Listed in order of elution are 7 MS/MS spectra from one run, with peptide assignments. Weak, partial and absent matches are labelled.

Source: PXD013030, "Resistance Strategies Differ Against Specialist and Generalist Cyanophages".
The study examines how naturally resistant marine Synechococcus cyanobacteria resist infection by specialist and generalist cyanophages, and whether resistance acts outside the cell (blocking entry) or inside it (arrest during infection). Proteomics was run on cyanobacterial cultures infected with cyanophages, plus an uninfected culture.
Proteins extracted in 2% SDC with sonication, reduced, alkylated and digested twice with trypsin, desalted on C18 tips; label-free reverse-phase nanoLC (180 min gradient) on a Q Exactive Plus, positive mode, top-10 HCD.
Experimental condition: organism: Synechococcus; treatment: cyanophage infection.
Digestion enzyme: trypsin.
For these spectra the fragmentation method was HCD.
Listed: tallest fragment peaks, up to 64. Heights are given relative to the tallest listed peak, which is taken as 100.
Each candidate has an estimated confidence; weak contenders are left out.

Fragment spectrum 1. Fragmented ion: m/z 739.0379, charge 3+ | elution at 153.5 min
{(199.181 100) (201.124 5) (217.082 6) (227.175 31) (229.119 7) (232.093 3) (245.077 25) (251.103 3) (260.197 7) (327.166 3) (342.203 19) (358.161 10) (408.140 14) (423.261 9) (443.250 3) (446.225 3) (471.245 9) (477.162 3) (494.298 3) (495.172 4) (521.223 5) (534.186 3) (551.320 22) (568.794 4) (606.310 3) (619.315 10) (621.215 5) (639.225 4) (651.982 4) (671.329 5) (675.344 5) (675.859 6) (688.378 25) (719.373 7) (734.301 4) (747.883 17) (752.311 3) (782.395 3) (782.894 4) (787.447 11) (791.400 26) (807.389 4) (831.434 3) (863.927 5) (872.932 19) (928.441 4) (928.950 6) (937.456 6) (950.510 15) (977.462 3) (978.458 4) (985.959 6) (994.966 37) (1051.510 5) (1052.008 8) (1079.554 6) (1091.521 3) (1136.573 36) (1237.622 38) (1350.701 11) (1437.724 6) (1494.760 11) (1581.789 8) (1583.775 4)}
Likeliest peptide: IIDEYSGSLTGEYVHGAYLK - 0.99
Formula: C101H151N23O33
Share of listed intensity explained: 90%
Interpreted peaks:
{(199.181 100)[a2] (201.124 5)[int SL] (217.082 6)[int DE-28] (227.175 31)[b2] (229.119 7)[int ID] (232.093 3)[int SGS] (245.077 25)[int DE] (251.103 3)[int YS] (260.197 7)[y2] (327.166 3)[?] (342.203 19)[b3] (358.161 10)[int IDE] (408.140 14)[int DEY] (423.261 9)[y3] (443.250 3)[a4] (446.225 3)[?] (471.245 9)[b4] (477.162 3)[?] (494.298 3)[y4] (495.172 4)[int DEYS] (521.223 5)[int IDEY] (534.186 3)[?] (551.320 22)[y5] (568.794 4)[y10^2+] (606.310 3)[?] (619.315 10)[y11^2+] (621.215 5)[?] (639.225 4)[?] (651.982 4)[?] (671.329 5)[?] (675.344 5)[?] (675.859 6)[y12^2+] (688.378 25)[y6] (719.373 7)[y13^2+] (734.301 4)[?] (747.883 17)[y14^2+] (752.311 3)[?] (782.395 3)[y15-18^2+] (782.894 4)[y15-17^2+] (787.447 11)[y7] (791.400 26)[y15^2+] (807.389 4)[?] (831.434 3)[?] (863.927 5)[y16-18^2+] (872.932 19)[y16^2+] (928.441 4)[y17-18^2+] (928.950 6)[y17-18^2+ 13C] (937.456 6)[y17^2+] (950.510 15)[y8] (977.462 3)[?] (978.458 4)[b18^2+] (985.959 6)[y18-18^2+] (994.966 37)[y18^2+] (1051.510 5)[y19^2+] (1052.008 8)[y19^2+ 13C] (1079.554 6)[y9] (1091.521 3)[?] (1136.573 36)[y10] (1237.622 38)[y11] (1350.701 11)[y12] (1437.724 6)[?] (1494.760 11)[y14] (1581.789 8)[y15] (1583.775 4)[?]}

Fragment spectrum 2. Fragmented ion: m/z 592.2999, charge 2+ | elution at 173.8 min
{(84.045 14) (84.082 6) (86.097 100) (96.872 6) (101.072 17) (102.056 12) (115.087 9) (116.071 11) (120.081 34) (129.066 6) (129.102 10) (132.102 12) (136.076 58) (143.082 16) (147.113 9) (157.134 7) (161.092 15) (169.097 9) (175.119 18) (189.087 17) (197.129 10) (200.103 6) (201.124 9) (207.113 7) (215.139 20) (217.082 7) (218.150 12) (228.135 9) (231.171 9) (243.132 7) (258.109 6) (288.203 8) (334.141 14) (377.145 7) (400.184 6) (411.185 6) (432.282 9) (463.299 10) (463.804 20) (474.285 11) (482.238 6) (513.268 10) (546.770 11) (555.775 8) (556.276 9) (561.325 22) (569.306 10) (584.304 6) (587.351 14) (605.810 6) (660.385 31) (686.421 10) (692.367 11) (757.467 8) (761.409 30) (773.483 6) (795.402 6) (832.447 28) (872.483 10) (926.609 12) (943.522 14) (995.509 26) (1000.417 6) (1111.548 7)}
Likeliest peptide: STYATWWIR - 0.99
Formula: C57H78N14O14
Share of listed intensity explained: 37%
Interpreted peaks:
{(84.045 14)[?] (84.082 6)[?] (86.097 100)[L/I immonium] (96.872 6)[?] (101.072 17)[?] (102.056 12)[?] (115.087 9)[?] (116.071 11)[?] (120.081 34)[?] (129.066 6)[?] (129.102 10)[?] (132.102 12)[?] (136.076 58)[Y immonium] (143.082 16)[?] (147.113 9)[?] (157.134 7)[?] (161.092 15)[a2] (169.097 9)[?] (175.119 18)[y1] (189.087 17)[b2] (197.129 10)[?] (200.103 6)[?] (201.124 9)[?] (207.113 7)[?] (215.139 20)[?] (217.082 7)[?] (218.150 12)[?] (228.135 9)[?] (231.171 9)[?] (243.132 7)[?] (258.109 6)[?] (288.203 8)[y2] (334.141 14)[b3-18] (377.145 7)[?] (400.184 6)[?] (411.185 6)[?] (432.282 9)[?] (463.299 10)[?] (463.804 20)[?] (474.285 11)[y3] (482.238 6)[?] (513.268 10)[?] (546.770 11)[?] (555.775 8)[?] (556.276 9)[?] (561.325 22)[?] (569.306 10)[?] (584.304 6)[?] (587.351 14)[?] (605.810 6)[?] (660.385 31)[?] (686.421 10)[?] (692.367 11)[?] (757.467 8)[?] (761.409 30)[y5] (773.483 6)[?] (795.402 6)[?] (832.447 28)[y6] (872.483 10)[?] (926.609 12)[?] (943.522 14)[?] (995.509 26)[y7] (1000.417 6)[?] (1111.548 7)[?]}

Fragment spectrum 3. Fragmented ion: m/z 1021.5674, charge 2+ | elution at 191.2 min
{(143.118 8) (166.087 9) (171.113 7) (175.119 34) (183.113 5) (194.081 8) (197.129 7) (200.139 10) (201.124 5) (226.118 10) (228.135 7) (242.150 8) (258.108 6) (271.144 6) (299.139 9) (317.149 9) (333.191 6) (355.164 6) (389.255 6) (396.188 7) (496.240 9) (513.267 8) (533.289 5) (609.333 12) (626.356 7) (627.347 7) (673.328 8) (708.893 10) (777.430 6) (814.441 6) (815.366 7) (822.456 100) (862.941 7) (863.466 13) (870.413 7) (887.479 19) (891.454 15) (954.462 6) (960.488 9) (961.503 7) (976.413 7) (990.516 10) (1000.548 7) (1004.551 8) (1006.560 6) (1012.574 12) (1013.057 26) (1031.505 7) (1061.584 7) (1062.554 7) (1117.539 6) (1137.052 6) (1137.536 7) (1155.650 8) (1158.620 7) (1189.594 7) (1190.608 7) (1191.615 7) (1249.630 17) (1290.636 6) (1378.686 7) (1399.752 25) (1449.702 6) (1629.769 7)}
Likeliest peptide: GLIN[Deamidated]NLPLYRPGISPNFR - 0.90
Formula: C94H148N26O25
Share of listed intensity explained: 46%
Interpreted peaks:
{(143.118 8)[a2] (166.087 9)[?] (171.113 7)[b2] (175.119 34)[y1] (183.113 5)[int IS-18] (194.081 8)[?] (197.129 7)[?] (200.139 10)[int NL-28] (201.124 5)[int IS] (226.118 10)[?] (228.135 7)[int NL] (242.150 8)[?] (258.108 6)[?] (271.144 6)[?] (299.139 9)[?] (317.149 9)[?] (333.191 6)[?] (355.164 6)[?] (389.255 6)[?] (396.188 7)[?] (496.240 9)[b5-17] (513.267 8)[b5] (533.289 5)[y4] (609.333 12)[b6-17] (626.356 7)[b6] (627.347 7)[?] (673.328 8)[?] (708.893 10)[y12^2+] (777.430 6)[?] (814.441 6)[?] (815.366 7)[?] (822.456 100)[y14^2+] (862.941 7)[?] (863.466 13)[?] (870.413 7)[?] (887.479 19)[y8] (891.454 15)[?] (954.462 6)[?] (960.488 9)[?] (961.503 7)[?] (976.413 7)[?] (990.516 10)[?] (1000.548 7)[?] (1004.551 8)[?] (1006.560 6)[?] (1012.574 12)[?] (1013.057 26)[p-17^2+] (1031.505 7)[?] (1061.584 7)[?] (1062.554 7)[?] (1117.539 6)[?] (1137.052 6)[?] (1137.536 7)[?] (1155.650 8)[b10] (1158.620 7)[?] (1189.594 7)[?] (1190.608 7)[?] (1191.615 7)[?] (1249.630 17)[?] (1290.636 6)[?] (1378.686 7)[?] (1399.752 25)[y12-17] (1449.702 6)[?] (1629.769 7)[?]}

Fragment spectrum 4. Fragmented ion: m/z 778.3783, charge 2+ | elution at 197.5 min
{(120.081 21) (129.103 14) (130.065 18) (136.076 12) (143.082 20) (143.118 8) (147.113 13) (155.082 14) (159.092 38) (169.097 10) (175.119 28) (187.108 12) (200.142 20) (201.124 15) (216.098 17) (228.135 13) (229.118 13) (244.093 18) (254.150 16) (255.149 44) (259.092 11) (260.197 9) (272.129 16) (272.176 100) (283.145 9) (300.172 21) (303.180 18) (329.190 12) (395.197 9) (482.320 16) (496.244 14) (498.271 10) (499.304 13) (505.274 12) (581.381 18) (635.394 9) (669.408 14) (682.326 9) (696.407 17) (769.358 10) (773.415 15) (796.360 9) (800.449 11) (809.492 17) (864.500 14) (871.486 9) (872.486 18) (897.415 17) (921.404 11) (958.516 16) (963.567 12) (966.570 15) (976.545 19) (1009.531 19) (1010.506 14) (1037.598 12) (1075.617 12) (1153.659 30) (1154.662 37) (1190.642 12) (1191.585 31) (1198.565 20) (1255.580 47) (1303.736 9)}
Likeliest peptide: WLGGMLTNWTTM[Oxidation]K picked at isotope +1 - 0.99
Formula: C70H107N17O19S2
Share of listed intensity explained: 33%
Interpreted peaks:
{(120.081 21)[?] (129.103 14)[y1-18] (130.065 18)[?] (136.076 12)[?] (143.082 20)[?] (143.118 8)[?] (147.113 13)[y1] (155.082 14)[?] (159.092 38)[W immonium] (169.097 10)[?] (175.119 28)[?] (187.108 12)[?] (200.142 20)[?] (201.124 15)[?] (216.098 17)[?] (228.135 13)[int LGG] (229.118 13)[?] (244.093 18)[?] (254.150 16)[?] (255.149 44)[?] (259.092 11)[?] (260.197 9)[?] (272.129 16)[?] (272.176 100)[a2] (283.145 9)[?] (300.172 21)[b2] (303.180 18)[?] (329.190 12)[?] (395.197 9)[y3] (482.320 16)[?] (496.244 14)[y4] (498.271 10)[?] (499.304 13)[?] (505.274 12)[?] (581.381 18)[?] (635.394 9)[?] (669.408 14)[?] (682.326 9)[y5] (696.407 17)[?] (769.358 10)[p-17^2+] (773.415 15)[?] (796.360 9)[y6] (800.449 11)[?] (809.492 17)[?] (864.500 14)[?] (871.486 9)[?] (872.486 18)[?] (897.415 17)[y7] (921.404 11)[?] (958.516 16)[?] (963.567 12)[?] (966.570 15)[?] (976.545 19)[?] (1009.531 19)[?] (1010.506 14)[y8] (1037.598 12)[?] (1075.617 12)[?] (1153.659 30)[?] (1154.662 37)[?] (1190.642 12)[?] (1191.585 31)[y11-64] (1198.565 20)[y10] (1255.580 47)[y11] (1303.736 9)[?]}

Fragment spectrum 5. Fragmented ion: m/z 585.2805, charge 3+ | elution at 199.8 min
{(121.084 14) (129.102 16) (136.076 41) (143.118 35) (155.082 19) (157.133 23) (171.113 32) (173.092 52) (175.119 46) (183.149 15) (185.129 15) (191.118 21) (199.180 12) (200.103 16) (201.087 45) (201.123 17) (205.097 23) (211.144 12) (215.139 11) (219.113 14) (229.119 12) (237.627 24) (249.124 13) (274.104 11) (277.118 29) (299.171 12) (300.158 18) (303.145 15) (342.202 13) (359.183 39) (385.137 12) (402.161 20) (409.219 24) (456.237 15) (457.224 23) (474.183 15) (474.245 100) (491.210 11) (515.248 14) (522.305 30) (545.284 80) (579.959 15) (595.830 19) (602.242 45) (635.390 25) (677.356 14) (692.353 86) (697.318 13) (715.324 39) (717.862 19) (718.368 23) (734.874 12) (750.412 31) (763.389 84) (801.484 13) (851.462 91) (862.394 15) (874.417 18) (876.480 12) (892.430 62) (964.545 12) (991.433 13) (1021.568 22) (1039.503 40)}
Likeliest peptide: AESDAQIFEAFAPW[Oxidation]R - 0.70
Interpreted peaks:
{(121.084 14)[?] (129.102 16)[?] (136.076 41)[?] (143.118 35)[?] (155.082 19)[?] (157.133 23)[?] (171.113 32)[?] (173.092 52)[a2] (175.119 46)[y1] (183.149 15)[?] (185.129 15)[?] (191.118 21)[int AF-28] (199.180 12)[?] (200.103 16)[int AQ] (201.087 45)[b2] (201.123 17)[?] (205.097 23)[?] (211.144 12)[?] (215.139 11)[?] (219.113 14)[int AF] (229.119 12)[?] (237.627 24)[y3^2+] (249.124 13)[int FE-28] (274.104 11)[int SDA] (277.118 29)[int FE] (299.171 12)[?] (300.158 18)[?] (303.145 15)[?] (342.202 13)[?] (359.183 39)[y2-18] (385.137 12)[b4-18] (402.161 20)[int SDAQ] (409.219 24)[?] (456.237 15)[y3-18] (457.224 23)[y3-17] (474.183 15)[b5] (474.245 100)[y3] (491.210 11)[?] (515.248 14)[?] (522.305 30)[?] (545.284 80)[y4] (579.959 15)[?] (595.830 19)[?] (602.242 45)[b6] (635.390 25)[?] (677.356 14)[?] (692.353 86)[y5] (697.318 13)[b7-18] (715.324 39)[b7] (717.862 19)[?] (718.368 23)[?] (734.874 12)[?] (750.412 31)[?] (763.389 84)[y6] (801.484 13)[?] (851.462 91)[?] (862.394 15)[b8] (874.417 18)[y7-18] (876.480 12)[?] (892.430 62)[y7] (964.545 12)[?] (991.433 13)[b9] (1021.568 22)[?] (1039.503 40)[y8]}

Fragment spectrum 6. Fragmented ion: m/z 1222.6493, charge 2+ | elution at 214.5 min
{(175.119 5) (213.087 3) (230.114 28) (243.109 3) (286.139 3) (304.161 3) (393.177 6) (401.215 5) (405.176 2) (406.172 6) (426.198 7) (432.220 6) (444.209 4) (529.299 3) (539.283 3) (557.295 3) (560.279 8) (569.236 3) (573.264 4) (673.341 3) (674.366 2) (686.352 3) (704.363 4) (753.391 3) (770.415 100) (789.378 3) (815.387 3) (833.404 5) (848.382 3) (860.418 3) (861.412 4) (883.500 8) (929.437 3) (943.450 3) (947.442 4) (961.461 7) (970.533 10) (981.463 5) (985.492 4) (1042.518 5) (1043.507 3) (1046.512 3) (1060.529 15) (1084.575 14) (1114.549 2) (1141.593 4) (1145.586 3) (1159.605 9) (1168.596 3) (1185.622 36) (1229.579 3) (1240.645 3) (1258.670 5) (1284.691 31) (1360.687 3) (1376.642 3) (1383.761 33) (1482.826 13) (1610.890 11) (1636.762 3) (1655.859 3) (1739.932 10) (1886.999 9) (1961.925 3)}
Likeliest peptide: LSADGLFEQVVVTNSIPIQQER picked at isotope +1 - 0.99
Formula: C107H175N29O36
Share of listed intensity explained: 77%
Interpreted peaks:
{(175.119 5)[y1] (213.087 3)[?] (230.114 28)[?] (243.109 3)[?] (286.139 3)[int DGL] (304.161 3)[y2] (393.177 6)[?] (401.215 5)[?] (405.176 2)[int FEQ] (406.172 6)[?] (426.198 7)[b5-18] (432.220 6)[y3] (444.209 4)[b5] (529.299 3)[a6] (539.283 3)[b6-18] (557.295 3)[b6] (560.279 8)[y4] (569.236 3)[?] (573.264 4)[?] (673.341 3)[?] (674.366 2)[?] (686.352 3)[b7-18] (704.363 4)[b7] (753.391 3)[y6-17] (770.415 100)[y6] (789.378 3)[?] (815.387 3)[b8-18] (833.404 5)[b8] (848.382 3)[?] (860.418 3)[?] (861.412 4)[?] (883.500 8)[y7] (929.437 3)[?] (943.450 3)[b9-18] (947.442 4)[?] (961.461 7)[b9] (970.533 10)[y8] (981.463 5)[?] (985.492 4)[?] (1042.518 5)[b10-18] (1043.507 3)[b10-17] (1046.512 3)[?] (1060.529 15)[b10] (1084.575 14)[y9] (1114.549 2)[?] (1141.593 4)[b11-18] (1145.586 3)[?] (1159.605 9)[b11] (1168.596 3)[y10-17] (1185.622 36)[y10] (1229.579 3)[?] (1240.645 3)[?] (1258.670 5)[b12] (1284.691 31)[y11] (1360.687 3)[?] (1376.642 3)[?] (1383.761 33)[y12] (1482.826 13)[y13] (1610.890 11)[y14] (1636.762 3)[?] (1655.859 3)[b16-18] (1739.932 10)[y15] (1886.999 9)[y16] (1961.925 3)[?]}

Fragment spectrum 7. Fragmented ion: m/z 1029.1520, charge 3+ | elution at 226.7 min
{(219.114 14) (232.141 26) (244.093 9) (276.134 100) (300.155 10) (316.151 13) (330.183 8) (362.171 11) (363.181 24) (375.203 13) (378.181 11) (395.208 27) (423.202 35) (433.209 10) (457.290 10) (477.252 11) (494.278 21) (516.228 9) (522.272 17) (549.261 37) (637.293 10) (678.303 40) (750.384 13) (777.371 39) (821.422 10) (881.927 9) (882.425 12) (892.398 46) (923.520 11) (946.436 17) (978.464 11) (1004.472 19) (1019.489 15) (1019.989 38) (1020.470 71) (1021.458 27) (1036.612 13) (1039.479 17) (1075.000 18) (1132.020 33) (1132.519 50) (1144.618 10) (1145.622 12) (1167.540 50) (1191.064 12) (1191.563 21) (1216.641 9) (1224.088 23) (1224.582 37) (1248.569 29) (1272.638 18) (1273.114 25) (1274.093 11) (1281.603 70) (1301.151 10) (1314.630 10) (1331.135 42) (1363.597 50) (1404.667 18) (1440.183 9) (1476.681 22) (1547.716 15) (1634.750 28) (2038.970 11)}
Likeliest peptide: GFAFVDLANAADEKSAIDDLQDVEWMGR picked at isotope +2 - 0.99
Formula: C135H203N35O46S
Share of listed intensity explained: 70%
Interpreted peaks:
{(219.114 14)[int FA] (232.141 26)[y2] (244.093 9)[int QD] (276.134 100)[b3] (300.155 10)[int DLA] (316.151 13)[?] (330.183 8)[?] (362.171 11)[int FVD] (363.181 24)[y3] (375.203 13)[?] (378.181 11)[?] (395.208 27)[a4] (423.202 35)[b4] (433.209 10)[int AFVD] (457.290 10)[?] (477.252 11)[?] (494.278 21)[a5] (516.228 9)[?] (522.272 17)[b5] (549.261 37)[y4] (637.293 10)[b6] (678.303 40)[y5] (750.384 13)[b7] (777.371 39)[y6] (821.422 10)[b8] (881.927 9)[y15^2+] (882.425 12)[y15^2+ 13C] (892.398 46)[y7] (923.520 11)[?] (946.436 17)[?] (978.464 11)[?] (1004.472 19)[?] (1019.489 15)[?] (1019.989 38)[?] (1020.470 71)[?] (1021.458 27)[?] (1036.612 13)[?] (1039.479 17)[y18^2+] (1075.000 18)[y19^2+] (1132.020 33)[y20^2+] (1132.519 50)[y20^2+ 13C] (1144.618 10)[?] (1145.622 12)[?] (1167.540 50)[y21^2+] (1191.064 12)[?] (1191.563 21)[?] (1216.641 9)[?] (1224.088 23)[y22^2+] (1224.582 37)[y22^2+ 13C] (1248.569 29)[y10] (1272.638 18)[?] (1273.114 25)[?] (1274.093 11)[?] (1281.603 70)[y23^2+] (1301.151 10)[?] (1314.630 10)[?] (1331.135 42)[y24^2+] (1363.597 50)[y11] (1404.667 18)[y25^2+] (1440.183 9)[y26^2+] (1476.681 22)[y12] (1547.716 15)[y13] (1634.750 28)[y14] (2038.970 11)[?]}